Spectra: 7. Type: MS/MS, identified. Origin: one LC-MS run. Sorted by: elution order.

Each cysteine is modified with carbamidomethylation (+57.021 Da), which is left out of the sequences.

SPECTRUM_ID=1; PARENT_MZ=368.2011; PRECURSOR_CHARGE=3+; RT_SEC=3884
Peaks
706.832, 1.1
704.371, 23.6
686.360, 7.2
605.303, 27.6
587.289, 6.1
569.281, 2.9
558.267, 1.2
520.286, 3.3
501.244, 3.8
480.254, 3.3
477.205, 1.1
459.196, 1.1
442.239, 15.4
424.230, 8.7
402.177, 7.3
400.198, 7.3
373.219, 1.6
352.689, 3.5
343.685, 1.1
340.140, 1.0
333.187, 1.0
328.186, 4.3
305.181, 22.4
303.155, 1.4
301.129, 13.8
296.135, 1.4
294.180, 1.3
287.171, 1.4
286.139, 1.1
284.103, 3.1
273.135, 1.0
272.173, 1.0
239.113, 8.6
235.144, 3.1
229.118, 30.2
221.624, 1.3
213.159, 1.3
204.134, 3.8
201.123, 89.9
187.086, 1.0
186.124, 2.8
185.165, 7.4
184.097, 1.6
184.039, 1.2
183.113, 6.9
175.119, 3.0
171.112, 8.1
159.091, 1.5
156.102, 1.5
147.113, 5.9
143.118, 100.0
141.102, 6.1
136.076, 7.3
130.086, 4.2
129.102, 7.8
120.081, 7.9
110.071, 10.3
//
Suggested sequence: GIDLVYHTGK
How sure: near certain, 99%
Could also be: n/a
Modifications: none
Backbone bonds with an ion: 8 of 9
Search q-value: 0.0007
Neutral mass: 1101.581 Da
Annotated peaks: 110.071 -> immonium H, 129.102 -> y1-H2O, 130.086 -> y1-NH3, 136.076 -> immonium Y, 143.118 -> a2, 147.113 -> y1, 171.112 -> b2, 185.165 -> internal LV-CO, 186.124 -> y2-H2O, 201.123 -> internal ID-CO, 204.134 -> y2, 213.159 -> internal LV, 221.624 -> y4 2+, 229.118 -> internal ID, 239.113 -> internal HT, 273.135 -> internal YH-CO, 286.139 -> b3, 287.171 -> y3-H2O, 296.135 -> internal HTG, 301.129 -> internal YH, 303.155 -> y5 2+, 305.181 -> y3, 328.186 -> internal DLV, 343.685 -> y6-H2O 2+, 352.689 -> y6 2+, 400.198 -> internal VYH, 402.177 -> internal YHT, 424.230 -> y4-H2O, 442.239 -> y4, 459.196 -> internal YHTG, 501.244 -> internal VYHT, 587.289 -> y5-H2O, 605.303 -> y5, 686.360 -> y6-H2O, 704.371 -> y6

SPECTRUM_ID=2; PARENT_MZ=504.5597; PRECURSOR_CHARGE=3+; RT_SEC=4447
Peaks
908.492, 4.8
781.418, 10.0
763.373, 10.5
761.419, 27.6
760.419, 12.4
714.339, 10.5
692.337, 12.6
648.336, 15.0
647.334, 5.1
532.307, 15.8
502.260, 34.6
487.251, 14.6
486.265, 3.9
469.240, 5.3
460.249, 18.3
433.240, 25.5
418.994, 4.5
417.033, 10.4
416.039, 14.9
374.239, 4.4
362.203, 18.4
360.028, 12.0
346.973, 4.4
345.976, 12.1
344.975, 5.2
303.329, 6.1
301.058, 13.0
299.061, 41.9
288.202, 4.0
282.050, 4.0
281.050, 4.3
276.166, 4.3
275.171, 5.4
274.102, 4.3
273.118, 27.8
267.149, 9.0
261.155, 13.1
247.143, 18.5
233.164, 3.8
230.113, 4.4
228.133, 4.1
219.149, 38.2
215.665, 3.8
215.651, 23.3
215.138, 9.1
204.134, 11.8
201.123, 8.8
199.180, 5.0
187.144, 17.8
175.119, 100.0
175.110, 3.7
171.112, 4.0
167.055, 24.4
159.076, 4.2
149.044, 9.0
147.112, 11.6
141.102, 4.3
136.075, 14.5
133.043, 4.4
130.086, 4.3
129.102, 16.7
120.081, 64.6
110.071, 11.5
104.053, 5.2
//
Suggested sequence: ASMAEMGAACVASAGK
How sure: very likely, 90%
Could also be: n/a
Modifications: only the fixed ones
Backbone bonds with an ion: 9 of 15
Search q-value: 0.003
Neutral mass: 1510.657 Da
Annotated peaks: 104.053 -> immonium M, 129.102 -> y1-H2O, 130.086 -> y1-NH3, 133.043 -> immonium C(cam), 147.112 -> y1, 159.076 -> b2, 204.134 -> y2, 275.171 -> y3, 362.203 -> y4, 433.240 -> y5, 532.307 -> y6, 692.337 -> y7, 763.373 -> y8

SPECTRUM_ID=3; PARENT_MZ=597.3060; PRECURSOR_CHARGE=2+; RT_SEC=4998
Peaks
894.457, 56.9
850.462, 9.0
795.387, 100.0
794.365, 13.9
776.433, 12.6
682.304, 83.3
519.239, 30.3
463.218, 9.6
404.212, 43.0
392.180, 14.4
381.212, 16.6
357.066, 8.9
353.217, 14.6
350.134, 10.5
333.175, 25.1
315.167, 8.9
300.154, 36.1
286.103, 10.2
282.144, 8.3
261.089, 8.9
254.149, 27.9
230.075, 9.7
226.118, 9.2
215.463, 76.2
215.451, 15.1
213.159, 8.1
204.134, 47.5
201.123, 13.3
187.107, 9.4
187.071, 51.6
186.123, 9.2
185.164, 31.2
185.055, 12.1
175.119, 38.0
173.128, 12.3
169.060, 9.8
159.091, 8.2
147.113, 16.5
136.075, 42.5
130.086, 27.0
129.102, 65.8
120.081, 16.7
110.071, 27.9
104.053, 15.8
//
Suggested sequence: EGIVLYDAEGK
How sure: near certain, 99%
Could also be: n/a
Modifications: none
Backbone bonds with an ion: 9 of 10
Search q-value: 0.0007
Neutral mass: 1192.597 Da
Annotated peaks: 129.102 -> y1-H2O, 130.086 -> y1-NH3, 136.075 -> immonium Y, 147.113 -> y1, 169.060 -> b2-H2O, 185.164 -> internal IV-CO, 186.123 -> y2-H2O, 187.071 -> b2, 187.107 -> y2-NH3, 204.134 -> y2, 213.159 -> internal IV, 282.144 -> b3-H2O, 300.154 -> b3, 315.167 -> y3-H2O, 333.175 -> y3, 350.134 -> internal YDA, 381.212 -> b4-H2O, 392.180 -> internal LYD, 404.212 -> y4, 463.218 -> internal LYDA, 519.239 -> y5, 682.304 -> y6, 795.387 -> y7, 894.457 -> y8

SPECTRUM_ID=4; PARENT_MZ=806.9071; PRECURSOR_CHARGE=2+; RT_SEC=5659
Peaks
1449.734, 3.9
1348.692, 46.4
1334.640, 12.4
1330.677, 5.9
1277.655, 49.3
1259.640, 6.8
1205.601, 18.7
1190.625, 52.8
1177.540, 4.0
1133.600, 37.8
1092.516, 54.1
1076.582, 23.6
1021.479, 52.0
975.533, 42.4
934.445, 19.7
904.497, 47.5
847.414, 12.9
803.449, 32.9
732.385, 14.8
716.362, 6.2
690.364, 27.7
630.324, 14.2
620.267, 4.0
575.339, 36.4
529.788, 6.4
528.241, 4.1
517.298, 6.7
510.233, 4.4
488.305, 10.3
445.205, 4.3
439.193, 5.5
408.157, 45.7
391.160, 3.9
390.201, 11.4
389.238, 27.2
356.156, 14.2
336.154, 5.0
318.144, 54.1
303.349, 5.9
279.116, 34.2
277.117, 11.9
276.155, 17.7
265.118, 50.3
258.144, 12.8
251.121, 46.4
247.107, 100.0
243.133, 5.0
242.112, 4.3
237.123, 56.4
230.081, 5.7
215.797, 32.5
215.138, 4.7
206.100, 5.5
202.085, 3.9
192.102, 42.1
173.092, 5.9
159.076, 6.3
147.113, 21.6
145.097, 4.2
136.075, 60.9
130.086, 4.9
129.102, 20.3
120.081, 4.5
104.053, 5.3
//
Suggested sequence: YTASGGTATLDSVIEK
How sure: near certain, 99%
Could also be: n/a
Modifications: none
Backbone bonds with an ion: 15 of 15
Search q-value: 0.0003
Neutral mass: 1611.800 Da
Annotated peaks: 129.102 -> y1-H2O, 130.086 -> y1-NH3, 136.075 -> immonium Y, 145.097 -> internal TA-CO, 147.113 -> y1, 159.076 -> internal AS, 173.092 -> internal TA, 215.138 -> internal TL, 237.123 -> a2, 243.133 -> internal IE, 247.107 -> b2-H2O, 258.144 -> y2-H2O, 265.118 -> b2, 276.155 -> y2, 318.144 -> b3-H2O, 336.154 -> b3, 389.238 -> y3, 488.305 -> y4, 529.788 -> y10-H2O 2+, 575.339 -> y5, 620.267 -> b7-H2O, 630.324 -> y13-H2O 2+, 690.364 -> y6, 716.362 -> y15-H2O 2+, 803.449 -> y7, 904.497 -> y8, 975.533 -> y9, 1076.582 -> y10, 1133.600 -> y11, 1190.625 -> y12, 1259.640 -> y13-H2O, 1277.655 -> y13, 1330.677 -> y14-H2O, 1348.692 -> y14, 1449.734 -> y15

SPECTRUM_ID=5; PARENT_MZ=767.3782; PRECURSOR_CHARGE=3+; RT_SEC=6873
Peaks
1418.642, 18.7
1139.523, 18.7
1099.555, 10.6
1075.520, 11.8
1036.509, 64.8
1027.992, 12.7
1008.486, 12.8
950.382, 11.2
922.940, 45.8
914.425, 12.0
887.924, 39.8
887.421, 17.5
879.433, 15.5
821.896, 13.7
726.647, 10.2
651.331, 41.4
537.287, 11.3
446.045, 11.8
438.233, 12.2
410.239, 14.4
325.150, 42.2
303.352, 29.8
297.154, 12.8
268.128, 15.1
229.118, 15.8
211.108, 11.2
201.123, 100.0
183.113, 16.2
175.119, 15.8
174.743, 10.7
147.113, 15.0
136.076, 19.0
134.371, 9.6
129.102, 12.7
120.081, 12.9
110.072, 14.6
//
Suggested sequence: EVGGLANQLAAHMDIENPQHR
How sure: very likely, 90%
Could also be: n/a
Modifications: none
Backbone bonds with an ion: 9 of 20
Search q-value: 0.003
Neutral mass: 2299.113 Da
Annotated peaks: 110.072 -> immonium H, 175.119 -> y1, 201.123 -> a2, 211.108 -> b2-H2O, 229.118 -> b2, 268.128 -> b3-H2O, 325.150 -> b4-H2O, 438.233 -> b5-H2O, 537.287 -> y4, 651.331 -> y5, 821.896 -> y14-NH3 2+, 887.421 -> y15 2+, 914.425 -> y16-NH3 2+, 922.940 -> y16 2+, 1008.486 -> y8, 1027.992 -> y19-NH3 2+, 1036.509 -> y19 2+, 1139.523 -> y9, 1418.642 -> y12

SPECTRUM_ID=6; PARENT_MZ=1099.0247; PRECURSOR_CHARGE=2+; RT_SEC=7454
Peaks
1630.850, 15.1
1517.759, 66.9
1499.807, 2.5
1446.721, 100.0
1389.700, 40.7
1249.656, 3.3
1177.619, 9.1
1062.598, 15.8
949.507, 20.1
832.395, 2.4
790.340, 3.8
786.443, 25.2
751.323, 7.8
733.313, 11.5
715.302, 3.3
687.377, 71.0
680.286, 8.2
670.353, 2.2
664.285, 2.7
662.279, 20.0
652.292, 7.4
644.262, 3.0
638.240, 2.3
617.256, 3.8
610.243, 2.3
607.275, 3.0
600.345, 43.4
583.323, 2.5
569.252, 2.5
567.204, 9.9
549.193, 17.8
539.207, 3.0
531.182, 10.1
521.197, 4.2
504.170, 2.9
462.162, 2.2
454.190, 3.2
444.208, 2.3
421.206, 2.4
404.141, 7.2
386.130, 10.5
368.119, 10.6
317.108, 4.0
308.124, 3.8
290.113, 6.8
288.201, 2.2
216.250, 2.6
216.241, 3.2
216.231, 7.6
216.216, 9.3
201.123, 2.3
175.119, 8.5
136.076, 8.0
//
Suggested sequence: SGDGSYLAGPDDLYVSPSQIR
How sure: near certain, 99%
Could also be: n/a
Modifications: none
Backbone bonds with an ion: 14 of 20
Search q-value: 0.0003
Neutral mass: 2196.035 Da
Annotated peaks: 136.076 -> immonium Y, 175.119 -> y1, 288.201 -> y2, 290.113 -> internal GSY-H2O, 308.124 -> internal GSY, 317.108 -> b4, 386.130 -> b5-H2O, 404.141 -> b5, 421.206 -> internal GSYL, 539.207 -> a6, 549.193 -> b6-H2O, 567.204 -> b6, 583.323 -> y5-NH3, 600.345 -> y5, 652.292 -> a7, 662.279 -> b7-H2O, 670.353 -> y6-NH3, 680.286 -> b7, 687.377 -> y6, 733.313 -> b8-H2O, 751.323 -> b8, 786.443 -> y7, 790.340 -> b9-H2O, 949.507 -> y8, 1062.598 -> y9, 1177.619 -> y10, 1389.700 -> y12, 1446.721 -> y13, 1517.759 -> y14, 1630.850 -> y15

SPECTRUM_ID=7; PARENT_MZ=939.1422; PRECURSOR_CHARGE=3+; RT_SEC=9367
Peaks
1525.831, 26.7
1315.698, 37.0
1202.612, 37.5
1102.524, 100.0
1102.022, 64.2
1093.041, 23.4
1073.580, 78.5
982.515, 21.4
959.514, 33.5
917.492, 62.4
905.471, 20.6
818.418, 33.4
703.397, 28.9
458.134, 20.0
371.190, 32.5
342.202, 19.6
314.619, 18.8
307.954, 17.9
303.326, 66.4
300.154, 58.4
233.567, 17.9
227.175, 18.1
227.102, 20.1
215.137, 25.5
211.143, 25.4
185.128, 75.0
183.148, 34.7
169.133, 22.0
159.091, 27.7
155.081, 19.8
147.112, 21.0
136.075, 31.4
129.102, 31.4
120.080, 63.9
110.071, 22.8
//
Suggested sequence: IAIDAM(+15.99)GGDFGPEPIIEGVVDALDEKK
How sure: very likely, 90%
Could also be: n/a
Modifications: oxidation on M6
Backbone bonds with an ion: 10 of 26
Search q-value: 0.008
Neutral mass: 2814.405 Da
Annotated peaks: 120.080 -> immonium F, 129.102 -> y1-H2O, 147.112 -> y1, 185.128 -> b2, 300.154 -> internal AID, 371.190 -> internal AIDA, 703.397 -> y6, 818.418 -> y7, 917.492 -> y8, 1073.580 -> y10, 1093.041 -> y21 2+, 1202.612 -> y11, 1315.698 -> y12, 1525.831 -> y14

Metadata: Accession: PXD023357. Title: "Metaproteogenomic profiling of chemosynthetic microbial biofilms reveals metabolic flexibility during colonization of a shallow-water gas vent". Recorded for this sample: organism: microbial mat metagenome (Epsilon- and Gammaproteobacteria); material: filamentous microbial biofilm; setting: shallow-water marine gas vent, about 3 m depth; extract: total protein, Laemmli buffer and urea, in-gel trypsin digest; method: label-free nanoLC-MS/MS, C18, Q Exactive HF, data-dependent acquisition. For digestion, trypsin was used.